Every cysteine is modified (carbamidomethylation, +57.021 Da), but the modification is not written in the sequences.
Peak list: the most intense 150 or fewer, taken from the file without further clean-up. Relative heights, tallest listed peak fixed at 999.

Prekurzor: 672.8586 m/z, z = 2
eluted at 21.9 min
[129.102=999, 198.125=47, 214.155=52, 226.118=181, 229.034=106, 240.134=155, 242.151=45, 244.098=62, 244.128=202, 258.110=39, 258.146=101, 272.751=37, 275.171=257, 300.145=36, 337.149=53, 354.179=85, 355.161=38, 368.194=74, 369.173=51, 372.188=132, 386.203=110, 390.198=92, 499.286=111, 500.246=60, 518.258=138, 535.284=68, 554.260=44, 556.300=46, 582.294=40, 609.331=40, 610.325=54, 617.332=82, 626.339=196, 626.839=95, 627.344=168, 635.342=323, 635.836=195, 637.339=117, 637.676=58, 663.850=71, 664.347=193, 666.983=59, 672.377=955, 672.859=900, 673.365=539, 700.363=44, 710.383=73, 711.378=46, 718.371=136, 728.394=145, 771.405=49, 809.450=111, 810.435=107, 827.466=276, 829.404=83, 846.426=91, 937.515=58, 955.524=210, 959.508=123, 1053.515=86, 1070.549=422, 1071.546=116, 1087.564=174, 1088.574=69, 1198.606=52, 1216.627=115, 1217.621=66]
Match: KEQLQTVQDKAG
Confidence in the match: secure
PTMs: none
Chemical formula: C56H97N17O21
Explained intensity: 67%
Backbone bonds with an ion: 10 of 11
Measured neutral mass: 1343.703 Da
Stretches of unproven order: K10-A11
Annotation: 275.17 [y3], 390.20 [y4], 518.26 [y5], 617.33 [y6], 718.37 [y7], 846.43 [y8], 959.51 [y9], 1087.56 [y10], 1216.63 [y11], 258.15 [b2], 386.20 [b3], 499.29 [b4], 728.39 [b6], 827.47 [b7], 955.52 [b8], 1070.55 [b9], 635.34 [b11++], 372.19 [y4-H2O], 500.25 [y5-H2O], 700.36 [y7-H2O], 829.40 [y8-NH3], 535.28 [y10-H2O++], 1198.61 [y11-H2O], 240.13 [b2-H2O], 368.19 [b3-H2O], 369.17 [b3-NH3], 609.33 [b5-H2O], 610.33 [b5-NH3], 710.38 [b6-H2O], 711.38 [b6-NH3], 809.45 [b7-H2O], 810.44 [b7-NH3], 937.52 [b8-H2O], 1053.52 [b9-NH3], 626.34 [b11-H2O++], 663.85 [parent-H2O++], 664.35 [parent-NH3++], 672.86 [parent++], 214.16 [QL-CO internal], 242.15 [QL internal], 244.13 [DK internal], 258.11 [EQ internal], 626.84 [b11-H2O++ iso1], 673.37 [parent++ iso1], 1071.55 [b9 iso1], 1088.57 [y10 iso1], 1217.62 [y11 iso1]

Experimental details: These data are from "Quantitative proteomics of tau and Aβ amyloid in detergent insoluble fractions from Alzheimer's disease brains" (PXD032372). The material is from Homo sapiens. Experimental condition: material: frontal cortex; clinical group: Alzheimer's disease. Proteins were proteolysed with Lys-N. Measured on Orbitrap Eclipse (HCD).